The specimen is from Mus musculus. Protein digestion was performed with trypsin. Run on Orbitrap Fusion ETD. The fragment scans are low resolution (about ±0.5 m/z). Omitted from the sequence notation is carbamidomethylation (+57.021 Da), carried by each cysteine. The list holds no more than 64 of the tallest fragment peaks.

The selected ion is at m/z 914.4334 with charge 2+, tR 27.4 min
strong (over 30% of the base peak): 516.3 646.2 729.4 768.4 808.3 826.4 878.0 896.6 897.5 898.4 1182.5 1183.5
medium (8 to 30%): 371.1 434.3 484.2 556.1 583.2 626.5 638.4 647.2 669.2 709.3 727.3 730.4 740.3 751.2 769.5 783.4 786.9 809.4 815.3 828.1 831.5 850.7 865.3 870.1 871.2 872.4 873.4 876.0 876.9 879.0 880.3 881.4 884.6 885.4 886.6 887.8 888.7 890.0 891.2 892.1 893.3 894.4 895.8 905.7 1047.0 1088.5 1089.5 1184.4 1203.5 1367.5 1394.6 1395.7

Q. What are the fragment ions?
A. y6 = 646.2 | y7 = 783.4 | y10 = 1088.5 | y11 = 1203.5 | b6 = 740.3 | b10 = 1182.5 | b12 = 1394.6 | b8-H2O = 880.3 | y4 or a4 = 434.3 | p-H2O++ = 905.7 | y6 isotope = 647.2 | b12 isotope = 1395.7

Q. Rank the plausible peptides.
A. AKYVYDSAFHPDTGEK - 0.99

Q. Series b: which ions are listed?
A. b6, b10 and b12.